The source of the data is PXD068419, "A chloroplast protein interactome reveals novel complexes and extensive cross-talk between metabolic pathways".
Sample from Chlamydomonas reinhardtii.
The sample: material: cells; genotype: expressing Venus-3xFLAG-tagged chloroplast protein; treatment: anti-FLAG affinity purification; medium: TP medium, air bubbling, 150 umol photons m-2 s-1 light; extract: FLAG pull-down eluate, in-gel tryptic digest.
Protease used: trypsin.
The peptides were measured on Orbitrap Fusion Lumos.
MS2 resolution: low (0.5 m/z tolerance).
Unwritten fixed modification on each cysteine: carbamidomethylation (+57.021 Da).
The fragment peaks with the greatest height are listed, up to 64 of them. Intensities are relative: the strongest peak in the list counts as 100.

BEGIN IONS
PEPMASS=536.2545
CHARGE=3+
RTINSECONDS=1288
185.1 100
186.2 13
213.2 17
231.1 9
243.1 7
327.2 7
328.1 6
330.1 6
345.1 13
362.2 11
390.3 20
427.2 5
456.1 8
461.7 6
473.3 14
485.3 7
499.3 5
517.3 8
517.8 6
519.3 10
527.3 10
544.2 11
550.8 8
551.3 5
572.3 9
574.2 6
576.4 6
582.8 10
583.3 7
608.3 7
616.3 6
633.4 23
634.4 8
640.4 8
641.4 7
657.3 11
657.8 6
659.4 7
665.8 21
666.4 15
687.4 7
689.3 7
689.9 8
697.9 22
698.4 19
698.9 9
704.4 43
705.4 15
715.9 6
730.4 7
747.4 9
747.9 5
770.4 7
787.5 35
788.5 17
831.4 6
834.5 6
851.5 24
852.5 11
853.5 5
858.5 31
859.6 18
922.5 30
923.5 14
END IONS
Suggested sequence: LVDDNQAM[+15.9949]ANESRK, probability 99%
Elemental formula: C63H107N21O26S; Explained intensity: 46%; Bond coverage: 10 of 13; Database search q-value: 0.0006; Protein: Small ribosomal subunit protein uS3c (rps3, Q08365); Protein positions: 466-479; Observed mass: 1605.742 Da
Fragment assignments:
  185.1 a_2
  213.2 b_2
  390.3 y_3
  519.3 y_4
  582.8 y_10(2+)
  616.3 y_5-NH3
  633.4 y_5
  634.4 y_5 isotope
  640.4 y_11(2+)
  687.4 y_6-NH3
  697.9 y_12(2+)
  704.4 y_6
  705.4 y_6 isotope
  747.4 y_13(2+)
  834.5 y_7-NH3
  851.5 y_7
  852.5 y_7 isotope
  922.5 y_8
  923.5 y_8 isotope